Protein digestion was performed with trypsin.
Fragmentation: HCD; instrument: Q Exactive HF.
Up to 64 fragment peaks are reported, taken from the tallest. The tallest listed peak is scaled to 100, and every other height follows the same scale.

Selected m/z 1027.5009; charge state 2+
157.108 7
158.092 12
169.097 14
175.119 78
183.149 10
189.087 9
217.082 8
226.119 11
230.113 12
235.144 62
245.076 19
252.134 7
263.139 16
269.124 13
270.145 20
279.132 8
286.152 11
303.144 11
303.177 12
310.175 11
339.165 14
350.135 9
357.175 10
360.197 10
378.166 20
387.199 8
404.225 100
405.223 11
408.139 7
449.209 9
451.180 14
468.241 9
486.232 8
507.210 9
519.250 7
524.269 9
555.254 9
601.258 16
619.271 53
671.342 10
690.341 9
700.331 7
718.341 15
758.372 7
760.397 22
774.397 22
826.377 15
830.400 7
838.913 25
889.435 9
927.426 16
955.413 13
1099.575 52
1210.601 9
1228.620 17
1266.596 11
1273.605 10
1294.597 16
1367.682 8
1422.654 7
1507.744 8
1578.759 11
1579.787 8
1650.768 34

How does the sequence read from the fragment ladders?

The precursor ion (m/z 1027.5009, charge 2+) has a neutral mass of 2052.987 Da.

Start at 19.018 (water plus a proton) and follow the y series from the C-terminus:
y1 175.119: +156.101 = R
y2 303.177: +128.058 = Q
y3 404.225: +101.048 = T
y4 519.250: +115.025 = D
y6 760.397: +241.147 = tentatively L/I + Q, order unknown
y7 889.435: +129.038 = E
y9 1099.575: +210.140 = tentatively L/I + P, order unknown
y10 1228.620: +129.045 = E
Interval from the last y ion to the full peptide (MH+): 825.37 = an unread stretch

b series from the N-terminal end, starting value H+ (1.007):
b2 263.139: +262.132 = tentatively V + Y, order unknown
b3 378.166: +115.027 = D
b4 507.210: +129.044 = E
b6 826.377: +319.167 = tentatively R + Y, order unknown
b7 955.413: +129.036 = E
b(n) 1294.597: +339.184 = an unread stretch
b(n) 1422.654: +128.057 = Q
b(n) 1650.768: +228.114 = tentatively D + L/I, or E + V, order unknown
From the last b ion up to MH+ less water: 385.22 = an unread stretch

The complement of y 519.250 lies 113.10 from b 1422.654: L/I

From these steps alone: <262.132>DE<319.167>E<210.140>EQLDTQR. L is written for L/I.

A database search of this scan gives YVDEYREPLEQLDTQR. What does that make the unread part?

YV weighs 262.132, for the gap of 262.132.
YR weighs 319.164, for the gap of 319.167.
PL weighs 210.137, for the gap of 210.140.
Whole peptide: calculated 2052.975 Da, measured 2052.987.

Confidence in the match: high, 99%
Assignments: 157.108 -> y1-18, 158.092 -> y1-17, 175.119 -> y1, 189.087 -> internal-DT-28, 217.082 -> internal-DT, 230.113 -> internal-TQ, 235.144 -> a2, 245.076 -> internal-DE, 263.139 -> b2, 286.152 -> y2-17, 303.177 -> y2, 357.175 -> internal-QLD, 378.166 -> b3, 387.199 -> y3-17, 404.225 -> y3, 408.139 -> internal-DEY, 507.210 -> b4, 519.250 -> y4, 760.397 -> y6, 774.397 -> y12^2+, 826.377 -> b6, 830.400 -> y13-17^2+, 838.913 -> y13^2+, 889.435 -> y7, 927.426 -> a7, 955.413 -> b7, 1099.575 -> y9, 1210.601 -> y10-18, 1228.620 -> y10, 1266.596 -> a10, 1294.597 -> b10, 1367.682 -> y11-17, 1422.654 -> b11, 1650.768 -> b13